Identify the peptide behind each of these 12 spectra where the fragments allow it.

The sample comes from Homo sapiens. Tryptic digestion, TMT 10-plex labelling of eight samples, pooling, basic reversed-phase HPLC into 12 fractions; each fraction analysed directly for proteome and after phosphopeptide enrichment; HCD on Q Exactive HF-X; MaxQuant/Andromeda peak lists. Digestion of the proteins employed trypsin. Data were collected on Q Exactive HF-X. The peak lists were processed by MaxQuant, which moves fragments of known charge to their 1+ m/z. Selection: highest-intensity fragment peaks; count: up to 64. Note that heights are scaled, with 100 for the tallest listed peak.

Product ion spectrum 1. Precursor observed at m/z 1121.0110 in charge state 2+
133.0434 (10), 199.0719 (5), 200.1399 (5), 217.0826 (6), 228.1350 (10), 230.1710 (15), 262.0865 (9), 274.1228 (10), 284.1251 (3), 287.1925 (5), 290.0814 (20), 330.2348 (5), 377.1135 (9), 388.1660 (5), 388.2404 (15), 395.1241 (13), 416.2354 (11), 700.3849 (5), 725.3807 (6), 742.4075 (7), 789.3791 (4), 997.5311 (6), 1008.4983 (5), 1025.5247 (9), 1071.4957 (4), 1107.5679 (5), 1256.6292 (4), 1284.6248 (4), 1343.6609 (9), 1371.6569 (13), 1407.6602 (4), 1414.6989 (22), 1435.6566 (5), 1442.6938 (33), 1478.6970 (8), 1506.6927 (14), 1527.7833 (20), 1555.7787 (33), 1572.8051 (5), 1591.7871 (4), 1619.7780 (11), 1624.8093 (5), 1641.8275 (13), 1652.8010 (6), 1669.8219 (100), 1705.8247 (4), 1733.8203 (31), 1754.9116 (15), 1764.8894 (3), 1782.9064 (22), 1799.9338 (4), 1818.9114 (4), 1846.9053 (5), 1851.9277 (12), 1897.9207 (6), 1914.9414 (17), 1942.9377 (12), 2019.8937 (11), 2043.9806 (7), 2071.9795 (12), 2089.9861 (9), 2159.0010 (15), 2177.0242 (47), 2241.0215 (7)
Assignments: 1669.8219 -> b14-CH4SO; 1442.6938 -> b12-CH4SO; 1555.7787 -> b13-CH4SO; 1733.8203 -> b14; 1782.9064 -> b15-CH4SO; 230.1710 -> tag ion; 388.2404 -> a2; 1506.6927 -> b12; 395.1241 -> y3; 1371.6569 -> b11-CH4SO; 2071.9795 -> b17-CH4SO; 1942.9377 -> b16-CH4SO; 1619.7780 -> b13; 416.2354 -> b2; 133.0434 -> imm. C(cam); 377.1135 -> y3-H2O; 1025.5247 -> b8-CH4SO; 1478.6970 -> a12; 742.4075 -> b5-CH4SO; 2241.0215 -> prec; 217.0826 -> y2-H2O; 1435.6566 -> b11; 287.1925 -> b1; 1846.9053 -> b15; 1284.6248 -> b10-CH4SO; 1407.6602 -> a11; 789.3791 -> b5-NH3; 1818.9114 -> a15; 1705.8247 -> a14; 1591.7871 -> a13
Candidates, best first: {"[+229.1629]-GEM[+15.9949]SRPGEVC[+57.0215]SALNLC[+57.0215]ES": "fairly confident, 85%", "[+229.1629]-GEMSRP[+15.9949]GEVC[+57.0215]SALNLC[+57.0215]ES": "doubtful, 5%"}
Same sequence; the site is what is uncertain.

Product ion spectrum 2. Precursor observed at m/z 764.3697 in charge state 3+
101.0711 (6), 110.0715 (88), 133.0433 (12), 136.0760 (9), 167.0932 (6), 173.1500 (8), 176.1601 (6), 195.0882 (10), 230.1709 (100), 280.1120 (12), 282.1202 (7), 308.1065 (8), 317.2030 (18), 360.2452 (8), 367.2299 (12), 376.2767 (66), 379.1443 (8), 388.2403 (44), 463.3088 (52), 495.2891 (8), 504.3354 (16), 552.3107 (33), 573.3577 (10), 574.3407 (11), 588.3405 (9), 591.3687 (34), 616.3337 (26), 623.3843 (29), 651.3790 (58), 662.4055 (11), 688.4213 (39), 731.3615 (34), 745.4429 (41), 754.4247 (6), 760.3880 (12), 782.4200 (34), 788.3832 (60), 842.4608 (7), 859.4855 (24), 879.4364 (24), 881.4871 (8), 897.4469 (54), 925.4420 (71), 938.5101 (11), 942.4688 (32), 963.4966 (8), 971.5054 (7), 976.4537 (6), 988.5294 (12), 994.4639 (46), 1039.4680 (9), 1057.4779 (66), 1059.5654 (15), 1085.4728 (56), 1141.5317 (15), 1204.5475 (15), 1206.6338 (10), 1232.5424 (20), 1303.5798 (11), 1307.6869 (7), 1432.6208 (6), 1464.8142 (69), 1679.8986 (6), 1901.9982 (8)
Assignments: 230.1709 -> tag ion; 110.0715 -> imm. H; 925.4420 -> b7; 376.2767 -> y1; 1057.4779 -> a8; 788.3832 -> b6; 1085.4728 -> b8; 897.4469 -> a7; 388.2403 -> b2; 745.4429 -> y5; 688.4213 -> y4; 591.3687 -> y3; 731.3615 -> b5; 616.3337 -> b4; 859.4855 -> y6; 1232.5424 -> b9; 317.2030 -> b1; 504.3354 -> y2; 1204.5475 -> a9; 1059.5654 -> y8; 760.3880 -> a6; 988.5294 -> y7; 133.0433 -> imm. C(cam); 280.1120 -> internal-C[+57.0215]F-CO; 1303.5798 -> b10; 574.3407 -> y3-NH3; 573.3577 -> y3-H2O; 195.0882 -> internal-GH; 1206.6338 -> y9; 588.3405 -> a4; 360.2452 -> a2; 379.1443 -> internal-C[+57.0215]FA; 308.1065 -> internal-C[+57.0215]F; 842.4608 -> y6-NH3; 971.5054 -> y7-NH3; 1432.6208 -> b11; 101.0711 -> imm. Q; 167.0932 -> internal-GH-CO
Candidates, best first: {"[+229.1629]-SAPMN[+0.9840]GHC[+57.0215]FAENGPSQK[+229.1629]": "confident, 99%"}

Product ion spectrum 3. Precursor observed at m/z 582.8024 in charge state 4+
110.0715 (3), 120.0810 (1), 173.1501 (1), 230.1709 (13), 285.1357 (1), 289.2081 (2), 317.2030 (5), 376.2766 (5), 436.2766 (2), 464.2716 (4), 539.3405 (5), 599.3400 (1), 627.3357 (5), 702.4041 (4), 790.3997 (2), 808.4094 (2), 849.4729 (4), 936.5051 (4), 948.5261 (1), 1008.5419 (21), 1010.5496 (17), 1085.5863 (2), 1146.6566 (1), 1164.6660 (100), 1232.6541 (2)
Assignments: 230.1709 -> tag ion; 110.0715 -> imm. H; 1085.5863 -> y6; 1232.6541 -> y7; 120.0810 -> imm. F; 948.5261 -> y5
Candidates, best first: {"LQFHDVAGDIFHQQC[+57.0215]K[+229.1629]R": "tentative, 60%", "something else": "tentative, 40%"}

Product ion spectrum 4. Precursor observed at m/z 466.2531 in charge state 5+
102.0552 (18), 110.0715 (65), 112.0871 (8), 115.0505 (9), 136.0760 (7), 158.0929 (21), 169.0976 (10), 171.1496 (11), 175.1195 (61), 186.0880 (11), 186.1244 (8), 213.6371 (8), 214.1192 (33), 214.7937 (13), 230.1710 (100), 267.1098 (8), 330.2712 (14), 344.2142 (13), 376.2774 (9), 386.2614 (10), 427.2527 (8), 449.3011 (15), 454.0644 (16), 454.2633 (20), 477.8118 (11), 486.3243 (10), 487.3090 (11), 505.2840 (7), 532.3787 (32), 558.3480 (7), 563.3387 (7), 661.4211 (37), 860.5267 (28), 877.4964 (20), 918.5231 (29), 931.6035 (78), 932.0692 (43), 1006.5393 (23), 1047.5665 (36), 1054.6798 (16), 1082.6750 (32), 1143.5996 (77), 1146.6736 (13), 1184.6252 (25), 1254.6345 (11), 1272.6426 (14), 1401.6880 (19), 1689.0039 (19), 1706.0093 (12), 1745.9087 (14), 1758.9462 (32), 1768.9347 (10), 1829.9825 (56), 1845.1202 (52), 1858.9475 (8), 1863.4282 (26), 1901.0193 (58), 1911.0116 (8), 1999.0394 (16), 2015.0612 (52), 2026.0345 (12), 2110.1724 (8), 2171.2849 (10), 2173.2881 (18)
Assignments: 230.1710 -> tag ion; 1143.5996 -> y7; 110.0715 -> imm. H; 175.1195 -> y1; 1901.0193 -> y12; 1829.9825 -> y11; 2015.0612 -> y13; 661.4211 -> y3; 214.1192 -> b3; 532.3787 -> y2; 1758.9462 -> y10; 1006.5393 -> y6; 158.0929 -> y1-NH3; 877.4964 -> y5; 1401.6880 -> y9; 102.0552 -> imm. E; 1272.6426 -> y8; 1254.6345 -> y8-H2O; 487.3090 -> internal-K[+229.1629]E; 186.0880 -> internal-NA; 115.0505 -> b2; 267.1098 -> internal-EH; 186.1244 -> a3; 112.0871 -> imm. R-NH3; 558.3480 -> internal-AK[+229.1629]E
Candidates, best first: {"GGVVNAAK[+229.1629]EEHETDEK[+229.1629]R": "confident, 99%"}

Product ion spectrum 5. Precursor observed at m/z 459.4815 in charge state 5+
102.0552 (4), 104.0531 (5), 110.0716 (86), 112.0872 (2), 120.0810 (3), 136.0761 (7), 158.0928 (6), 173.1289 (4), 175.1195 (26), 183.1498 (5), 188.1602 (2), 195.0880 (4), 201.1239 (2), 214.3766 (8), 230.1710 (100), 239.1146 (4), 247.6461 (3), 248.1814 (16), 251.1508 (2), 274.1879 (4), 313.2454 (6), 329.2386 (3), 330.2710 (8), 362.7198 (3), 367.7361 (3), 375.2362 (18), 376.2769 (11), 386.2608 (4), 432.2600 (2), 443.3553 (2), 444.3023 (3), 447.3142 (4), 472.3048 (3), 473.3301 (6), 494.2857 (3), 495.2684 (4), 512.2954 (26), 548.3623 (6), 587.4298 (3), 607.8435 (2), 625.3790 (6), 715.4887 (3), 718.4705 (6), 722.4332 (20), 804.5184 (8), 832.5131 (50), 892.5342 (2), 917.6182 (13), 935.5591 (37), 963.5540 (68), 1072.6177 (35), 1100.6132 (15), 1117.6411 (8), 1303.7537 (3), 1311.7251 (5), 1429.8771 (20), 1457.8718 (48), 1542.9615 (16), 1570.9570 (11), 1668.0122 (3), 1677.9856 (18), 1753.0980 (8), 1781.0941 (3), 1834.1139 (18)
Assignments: 230.1710 -> tag ion; 110.0716 -> imm. H; 963.5540 -> b4; 832.5131 -> b3; 1457.8718 -> b6; 935.5591 -> a4; 1072.6177 -> a5; 512.2954 -> y4; 175.1195 -> y1; 722.4332 -> y6; 1429.8771 -> a6; 375.2362 -> y3; 1542.9615 -> a7; 1100.6132 -> b5; 1570.9570 -> b7; 804.5184 -> a3; 1753.0980 -> a9; 718.4705 -> b2; 625.3790 -> y5; 158.0928 -> y1-NH3; 104.0531 -> imm. M; 239.1146 -> internal-HT; 173.1289 -> internal-TV-CO; 274.1879 -> y2; 495.2684 -> y4-NH3; 587.4298 -> b1; 247.6461 -> y4-H2O^2; 1781.0941 -> b9; 1668.0122 -> b8; 494.2857 -> y4-H2O; 201.1239 -> internal-TV; 112.0872 -> imm. R-NH3; 251.1508 -> internal-LH
Candidates, best first: {"[+229.1629]-K[+229.1629]MNMHK[+229.1629]IPLHTVR with an M+1 precursor": "confident, 99%"}

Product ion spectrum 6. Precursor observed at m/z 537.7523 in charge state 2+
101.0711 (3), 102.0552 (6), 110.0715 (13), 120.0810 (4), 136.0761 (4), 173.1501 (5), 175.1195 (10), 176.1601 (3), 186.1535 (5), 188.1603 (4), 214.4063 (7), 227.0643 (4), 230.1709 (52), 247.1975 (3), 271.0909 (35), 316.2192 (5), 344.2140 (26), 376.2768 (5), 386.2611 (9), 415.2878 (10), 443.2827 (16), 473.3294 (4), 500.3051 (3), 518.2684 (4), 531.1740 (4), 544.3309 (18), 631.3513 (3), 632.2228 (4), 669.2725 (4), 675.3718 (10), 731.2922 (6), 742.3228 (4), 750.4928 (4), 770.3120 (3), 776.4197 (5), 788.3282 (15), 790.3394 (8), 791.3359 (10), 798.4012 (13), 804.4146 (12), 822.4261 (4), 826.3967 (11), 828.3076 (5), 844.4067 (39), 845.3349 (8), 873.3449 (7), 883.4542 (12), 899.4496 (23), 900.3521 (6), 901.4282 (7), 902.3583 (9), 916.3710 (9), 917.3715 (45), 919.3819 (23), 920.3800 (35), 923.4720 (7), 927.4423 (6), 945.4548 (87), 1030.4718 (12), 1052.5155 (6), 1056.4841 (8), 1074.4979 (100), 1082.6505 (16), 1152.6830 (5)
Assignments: 1074.4979 -> prec; 230.1709 -> tag ion; 344.2140 -> b1; 899.4496 -> a6; 544.3309 -> b3; 443.2827 -> b2; 798.4012 -> a5; 826.3967 -> b5; 415.2878 -> a2; 675.3718 -> b4; 731.2922 -> y6; 927.4423 -> b6; 102.0552 -> imm. E; 316.2192 -> a1; 531.1740 -> y4; 632.2228 -> y5
Candidates, best first: {"[+229.1629]-NVTMETE, carrying a sodium ion in place of a proton (+21.982 Da) at an undetermined site": "tentative, 40%", "something else": "tentative, 60%"}

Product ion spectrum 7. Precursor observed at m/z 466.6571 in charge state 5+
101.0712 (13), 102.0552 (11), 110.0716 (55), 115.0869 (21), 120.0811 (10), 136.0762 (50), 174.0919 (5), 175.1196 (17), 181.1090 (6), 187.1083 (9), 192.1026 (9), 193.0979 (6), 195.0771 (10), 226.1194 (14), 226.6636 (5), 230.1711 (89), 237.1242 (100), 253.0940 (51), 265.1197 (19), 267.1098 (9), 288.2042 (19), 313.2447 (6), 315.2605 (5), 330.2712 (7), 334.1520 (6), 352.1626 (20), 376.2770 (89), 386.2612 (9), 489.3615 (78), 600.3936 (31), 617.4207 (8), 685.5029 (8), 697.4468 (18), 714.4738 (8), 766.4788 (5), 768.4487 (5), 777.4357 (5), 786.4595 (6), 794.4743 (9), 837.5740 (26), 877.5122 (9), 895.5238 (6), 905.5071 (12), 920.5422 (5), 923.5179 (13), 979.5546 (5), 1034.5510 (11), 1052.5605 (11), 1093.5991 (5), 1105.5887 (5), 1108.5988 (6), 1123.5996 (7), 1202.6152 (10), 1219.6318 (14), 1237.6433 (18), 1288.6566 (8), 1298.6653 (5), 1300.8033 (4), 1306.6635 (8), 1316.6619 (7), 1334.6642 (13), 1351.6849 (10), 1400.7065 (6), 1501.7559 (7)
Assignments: 237.1242 -> a2; 230.1711 -> tag ion; 376.2770 -> y1; 489.3615 -> y2; 110.0716 -> imm. H; 136.0762 -> imm. Y; 600.3936 -> y3-NH3; 265.1197 -> b2; 697.4468 -> y4-NH3; 226.1194 -> internal-PQ; 101.0712 -> imm. Q; 102.0552 -> imm. E; 267.1098 -> internal-HE; 714.4738 -> y4; 617.4207 -> y3; 1501.7559 -> b11; 1316.6619 -> b9; 895.5238 -> y12-NH3^2; 1298.6653 -> b9-H2O
Candidates, best first: {"TYEEGLK[+229.1629]HEANNPQLK[+229.1629]": "fairly confident, 90%"}

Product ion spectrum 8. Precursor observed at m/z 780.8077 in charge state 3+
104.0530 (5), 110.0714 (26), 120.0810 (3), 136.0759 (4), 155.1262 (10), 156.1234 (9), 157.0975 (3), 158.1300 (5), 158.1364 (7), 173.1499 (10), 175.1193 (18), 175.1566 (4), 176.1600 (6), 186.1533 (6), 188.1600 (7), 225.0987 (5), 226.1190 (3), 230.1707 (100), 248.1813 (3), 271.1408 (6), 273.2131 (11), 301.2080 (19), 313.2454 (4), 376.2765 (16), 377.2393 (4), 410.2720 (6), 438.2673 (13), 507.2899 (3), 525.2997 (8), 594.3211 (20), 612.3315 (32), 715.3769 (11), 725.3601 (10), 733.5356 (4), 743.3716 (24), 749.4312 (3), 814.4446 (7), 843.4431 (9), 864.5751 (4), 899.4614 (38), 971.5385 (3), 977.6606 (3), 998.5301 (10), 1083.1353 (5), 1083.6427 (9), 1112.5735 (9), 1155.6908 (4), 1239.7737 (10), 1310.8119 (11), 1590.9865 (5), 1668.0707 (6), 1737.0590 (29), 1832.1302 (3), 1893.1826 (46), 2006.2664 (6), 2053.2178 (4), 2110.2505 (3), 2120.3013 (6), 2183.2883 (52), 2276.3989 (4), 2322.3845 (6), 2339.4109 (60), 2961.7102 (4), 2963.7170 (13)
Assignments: 230.1707 -> tag ion; 2339.4109 -> prec; 175.1193 -> y1; 1590.9865 -> b7; 136.0759 -> imm. Y; 377.2393 -> b1; 120.0810 -> imm. F; 1832.1302 -> b9; 749.4312 -> y6
Candidates, best first: {"[+229.1629]-FQK[+229.1629]ELK[+229.1629]EIQYGIR with an M+1 precursor": "tentative, 55%", "something else": "tentative, 45%"}

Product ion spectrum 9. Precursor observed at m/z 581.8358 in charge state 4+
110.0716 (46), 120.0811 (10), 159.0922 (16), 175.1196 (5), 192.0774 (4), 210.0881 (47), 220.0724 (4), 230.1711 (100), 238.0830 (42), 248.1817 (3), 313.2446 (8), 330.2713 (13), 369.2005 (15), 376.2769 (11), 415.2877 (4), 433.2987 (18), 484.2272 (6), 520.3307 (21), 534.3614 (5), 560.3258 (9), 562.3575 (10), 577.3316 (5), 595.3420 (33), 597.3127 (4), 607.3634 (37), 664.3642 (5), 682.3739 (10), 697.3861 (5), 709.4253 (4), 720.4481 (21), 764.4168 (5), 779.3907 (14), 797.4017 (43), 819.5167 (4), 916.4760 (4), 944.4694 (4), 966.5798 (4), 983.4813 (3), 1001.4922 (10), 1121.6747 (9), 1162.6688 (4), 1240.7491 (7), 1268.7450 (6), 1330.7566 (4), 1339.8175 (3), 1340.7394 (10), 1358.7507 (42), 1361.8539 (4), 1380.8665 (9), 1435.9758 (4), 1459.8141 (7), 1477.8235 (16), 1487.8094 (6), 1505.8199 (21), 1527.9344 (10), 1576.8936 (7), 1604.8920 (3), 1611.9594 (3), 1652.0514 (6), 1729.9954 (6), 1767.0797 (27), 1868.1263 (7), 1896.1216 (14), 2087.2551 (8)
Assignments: 230.1711 -> tag ion; 110.0716 -> imm. H; 797.4017 -> b4; 1358.7507 -> b7; 607.3634 -> y4; 595.3420 -> b2; 520.3307 -> y3; 720.4481 -> y5; 1505.8199 -> b8; 433.2987 -> y2; 1477.8235 -> a8; 779.3907 -> b4-H2O; 376.2769 -> y1; 682.3739 -> b3; 1527.9344 -> y10; 1001.4922 -> b6; 120.0811 -> imm. F; 1340.7394 -> b7-H2O; 562.3575 -> internal-FGK[+229.1629]; 1380.8665 -> y9; 1576.8936 -> a9; 1487.8094 -> b8-H2O; 1729.9954 -> y12; 577.3316 -> y12^3; 664.3642 -> b3-H2O; 709.4253 -> internal-FGK[+229.1629]F; 1162.6688 -> prec^2; 819.5167 -> y6; 415.2877 -> y2-H2O; 916.4760 -> a5; 944.4694 -> b5; 966.5798 -> y7; 1330.7566 -> a7; 1604.8920 -> b9; 983.4813 -> b6-H2O
Candidates, best first: {"[+229.1629]-HK[+100.0160]SDFGK[+229.1629]FVLSSGK[+229.1629]": "fairly confident, 90%"}

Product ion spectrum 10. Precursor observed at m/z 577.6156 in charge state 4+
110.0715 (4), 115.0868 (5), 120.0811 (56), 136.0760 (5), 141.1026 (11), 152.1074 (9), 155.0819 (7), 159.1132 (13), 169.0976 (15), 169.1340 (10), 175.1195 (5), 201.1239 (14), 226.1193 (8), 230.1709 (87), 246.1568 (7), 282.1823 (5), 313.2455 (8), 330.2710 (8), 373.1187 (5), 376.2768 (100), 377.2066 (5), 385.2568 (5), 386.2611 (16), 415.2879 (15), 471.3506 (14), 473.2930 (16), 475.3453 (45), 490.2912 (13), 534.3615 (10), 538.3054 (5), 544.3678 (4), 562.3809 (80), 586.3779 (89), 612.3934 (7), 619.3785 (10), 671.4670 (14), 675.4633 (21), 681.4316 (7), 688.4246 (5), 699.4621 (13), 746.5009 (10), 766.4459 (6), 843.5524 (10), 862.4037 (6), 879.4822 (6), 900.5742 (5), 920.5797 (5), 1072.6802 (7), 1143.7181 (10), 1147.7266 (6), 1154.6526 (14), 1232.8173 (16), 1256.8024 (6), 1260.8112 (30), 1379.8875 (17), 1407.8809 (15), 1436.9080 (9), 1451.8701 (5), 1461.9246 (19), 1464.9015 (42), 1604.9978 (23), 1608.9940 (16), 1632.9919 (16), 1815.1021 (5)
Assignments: 376.2768 -> y1; 586.3779 -> b3; 230.1709 -> tag ion; 562.3809 -> y3; 120.0811 -> imm. F; 475.3453 -> y2; 1464.9015 -> b9; 1260.8112 -> b7; 1604.9978 -> a11; 675.4633 -> y4; 1461.9246 -> y10; 1379.8875 -> a8; 1632.9919 -> b11; 473.2930 -> internal-K[+229.1629]D; 1608.9940 -> y11; 1232.8173 -> a7; 169.0976 -> internal-PA; 1407.8809 -> b8; 415.2879 -> internal-GK[+229.1629]; 201.1239 -> internal-LS; 471.3506 -> b2; 671.4670 -> a4; 699.4621 -> b4; 141.1026 -> internal-PA-CO; 843.5524 -> y6; 746.5009 -> y5; 619.3785 -> internal-GK[+229.1629]FG; 1436.9080 -> a9; 226.1193 -> internal-GPA; 155.0819 -> internal-GP; 900.5742 -> y7; 1815.1021 -> b13-H2O; 282.1823 -> internal-PAL; 544.3678 -> y3-H2O
Candidates, best first: {"LK[+229.1629]DLFGK[+229.1629]FGPALSVK[+229.1629]": "confident, 99%"}

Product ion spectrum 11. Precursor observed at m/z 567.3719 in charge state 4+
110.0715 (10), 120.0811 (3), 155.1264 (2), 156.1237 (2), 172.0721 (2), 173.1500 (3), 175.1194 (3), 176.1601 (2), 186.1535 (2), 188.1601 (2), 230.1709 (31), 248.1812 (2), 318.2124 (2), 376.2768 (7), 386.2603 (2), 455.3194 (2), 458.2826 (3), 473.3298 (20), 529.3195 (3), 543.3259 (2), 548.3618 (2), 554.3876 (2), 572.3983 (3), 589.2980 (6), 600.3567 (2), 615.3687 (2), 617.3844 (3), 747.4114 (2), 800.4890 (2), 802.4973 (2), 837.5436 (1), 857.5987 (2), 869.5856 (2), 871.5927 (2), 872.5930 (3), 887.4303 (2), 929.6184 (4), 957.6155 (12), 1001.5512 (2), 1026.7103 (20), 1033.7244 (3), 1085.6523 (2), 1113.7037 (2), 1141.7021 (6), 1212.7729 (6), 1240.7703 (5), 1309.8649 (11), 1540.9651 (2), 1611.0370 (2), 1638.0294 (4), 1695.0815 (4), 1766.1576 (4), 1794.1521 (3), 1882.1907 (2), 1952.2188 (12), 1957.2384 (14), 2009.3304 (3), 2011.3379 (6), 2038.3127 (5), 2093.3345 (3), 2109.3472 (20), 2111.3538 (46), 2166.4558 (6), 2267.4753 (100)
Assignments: 230.1709 -> tag ion; 473.3298 -> y2; 1026.7103 -> y5; 957.6155 -> b4; 1309.8649 -> y8; 376.2768 -> y1; 1212.7729 -> a7; 1141.7021 -> b6; 1240.7703 -> b7; 929.6184 -> a4; 1695.0815 -> b9; 1766.1576 -> a10; 1794.1521 -> b10; 458.2826 -> b1; 529.3195 -> b2; 572.3983 -> y3; 600.3567 -> b3; 554.3876 -> y3-H2O; 869.5856 -> y10^2; 1113.7037 -> a6; 455.3194 -> y2-H2O; 837.5436 -> internal-PSVPK[+229.1629]V
Candidates, best first: {"[+229.1629]-K[+100.0160]AAK[+229.1629]PSVPK[+229.1629]VPK[+229.1629]": "fairly confident, 90%"}

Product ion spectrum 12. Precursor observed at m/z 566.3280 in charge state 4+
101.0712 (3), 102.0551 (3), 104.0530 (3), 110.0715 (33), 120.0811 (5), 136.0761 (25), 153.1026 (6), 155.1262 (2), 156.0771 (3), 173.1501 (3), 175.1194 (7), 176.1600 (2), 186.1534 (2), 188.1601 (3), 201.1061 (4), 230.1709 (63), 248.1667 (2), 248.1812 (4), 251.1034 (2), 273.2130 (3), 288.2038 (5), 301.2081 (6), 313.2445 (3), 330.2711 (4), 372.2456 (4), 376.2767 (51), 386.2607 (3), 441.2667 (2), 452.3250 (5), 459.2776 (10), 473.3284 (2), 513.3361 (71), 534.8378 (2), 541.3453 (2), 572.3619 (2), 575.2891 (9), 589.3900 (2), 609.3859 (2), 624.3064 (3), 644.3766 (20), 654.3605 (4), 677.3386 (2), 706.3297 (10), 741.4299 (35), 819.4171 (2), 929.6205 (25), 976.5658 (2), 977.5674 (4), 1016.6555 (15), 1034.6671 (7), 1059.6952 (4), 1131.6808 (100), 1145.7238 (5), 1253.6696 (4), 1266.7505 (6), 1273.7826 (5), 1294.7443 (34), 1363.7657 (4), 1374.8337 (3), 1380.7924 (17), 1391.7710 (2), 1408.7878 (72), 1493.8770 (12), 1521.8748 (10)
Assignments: 1131.6808 -> b7; 1408.7878 -> b9; 513.3361 -> y2; 230.1709 -> tag ion; 376.2767 -> y1; 741.4299 -> y4; 1294.7443 -> b8; 110.0715 -> imm. H; 136.0761 -> imm. Y; 929.6205 -> b5; 644.3766 -> y3; 1380.7924 -> a9; 1016.6555 -> b6; 1493.8770 -> a10; 1521.8748 -> b10; 459.2776 -> b3; 301.2081 -> b1; 1266.7505 -> a8; 372.2456 -> b2; 273.2130 -> a1; 104.0530 -> imm. M; 572.3619 -> b4; 1391.7710 -> b9-NH3; 441.2667 -> b3-H2O
Candidates, best first: {"[+229.1629]-AASLK[+229.1629]SN[+0.9840]YNLPMHK[+229.1629]": "fairly confident, 95%"}